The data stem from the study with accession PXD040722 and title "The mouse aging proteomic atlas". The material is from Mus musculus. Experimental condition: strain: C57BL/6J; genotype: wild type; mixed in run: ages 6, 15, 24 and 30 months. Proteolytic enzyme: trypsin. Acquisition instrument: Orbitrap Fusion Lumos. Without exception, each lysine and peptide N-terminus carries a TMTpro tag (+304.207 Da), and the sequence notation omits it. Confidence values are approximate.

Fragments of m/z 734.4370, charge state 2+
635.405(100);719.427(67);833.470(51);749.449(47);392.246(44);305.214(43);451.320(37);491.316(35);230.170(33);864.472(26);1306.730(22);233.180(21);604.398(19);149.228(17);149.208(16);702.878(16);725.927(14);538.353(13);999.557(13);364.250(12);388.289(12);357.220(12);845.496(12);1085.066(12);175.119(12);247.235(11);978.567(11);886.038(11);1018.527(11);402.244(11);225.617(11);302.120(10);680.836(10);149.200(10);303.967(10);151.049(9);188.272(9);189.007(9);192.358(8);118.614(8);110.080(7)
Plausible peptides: {"SVLN[+0.9840]NPSK": "near certain"}
Error: +0.3 ppm
Intensity explained: 59%
Bond coverage: 7 of 7
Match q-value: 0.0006
Measured neutral mass: 1466.859 Da
Assignments:
ion	m/z
y3	635.405
b4	719.427
b5	833.470
y4	749.449
b1	392.246
cleaved tag	305.214
y1	451.320
b2	491.316
y5	864.472
b3	604.398
p-NH3++	725.927
y2	538.353
a1	364.250